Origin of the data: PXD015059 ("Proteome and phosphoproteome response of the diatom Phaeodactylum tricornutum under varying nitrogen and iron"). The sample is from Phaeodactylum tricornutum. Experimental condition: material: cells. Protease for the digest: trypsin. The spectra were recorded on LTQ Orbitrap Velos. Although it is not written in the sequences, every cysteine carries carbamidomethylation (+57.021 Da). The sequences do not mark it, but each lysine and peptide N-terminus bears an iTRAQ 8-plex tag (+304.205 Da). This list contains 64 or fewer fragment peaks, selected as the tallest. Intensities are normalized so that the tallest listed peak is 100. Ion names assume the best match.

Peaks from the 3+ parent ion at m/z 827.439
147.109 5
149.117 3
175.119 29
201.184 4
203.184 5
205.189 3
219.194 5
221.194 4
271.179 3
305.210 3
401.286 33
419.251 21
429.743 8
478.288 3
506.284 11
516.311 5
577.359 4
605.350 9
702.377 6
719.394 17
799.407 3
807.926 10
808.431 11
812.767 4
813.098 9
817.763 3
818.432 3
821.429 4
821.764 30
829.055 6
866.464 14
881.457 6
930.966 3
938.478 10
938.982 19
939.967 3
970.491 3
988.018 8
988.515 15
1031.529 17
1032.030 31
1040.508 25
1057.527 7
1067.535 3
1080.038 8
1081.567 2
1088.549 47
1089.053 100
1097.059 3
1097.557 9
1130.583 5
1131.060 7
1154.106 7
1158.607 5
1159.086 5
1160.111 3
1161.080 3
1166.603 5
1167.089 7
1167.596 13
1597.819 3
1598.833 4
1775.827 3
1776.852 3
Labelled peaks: y1+ (175.119) | y3+ (401.286) | y4+ (516.311) | y6+ (702.377) | y7++ (429.743) | y14++ (807.926) | y15++ (881.457) | y16++ (938.478) | y17++ (988.018) | y18++ (1031.529) | b1+ (419.251) | b2+ (506.284) | b3+ (605.350) | b4+ (719.394) | b5+ (866.464) | b16++ (1040.508) | b17++ (1097.059) | y2-NH3+ (271.179) | y8-NH3+ (970.491) | y9-NH3+ (1057.527) | y14-NH3+ (1597.819) | y14-NH3++ (799.407) | b17-NH3++ (1088.549) | a2+ (478.288) | a3+ (577.359) | precursor-H2O+++ (821.429) | precursor-NH3+++ (821.764) | cleaved tag (305.210) | y14++ isotope (808.431) | y16++ isotope (938.982) | y17++ isotope (988.515) | y18++ isotope (1032.030) | b17-NH3++ isotope (1089.053) | y14-NH3+ isotope (1598.833)
Leading candidate: NSVNFPTTQLSERGEDIIR
P(correct): 0.99
Theoretical neutral mass: 2479.2974 Da
Cleavages seen: 11 of 18
Protein match: phosphoglycerate dehydrogenase (PTTT1_LOCUS38506, A0A8J9SD13)
Residues: 361-379
Precursor neutral mass: 2479.295 Da
Residues whose order the peaks leave open: P6-E12, G14-E15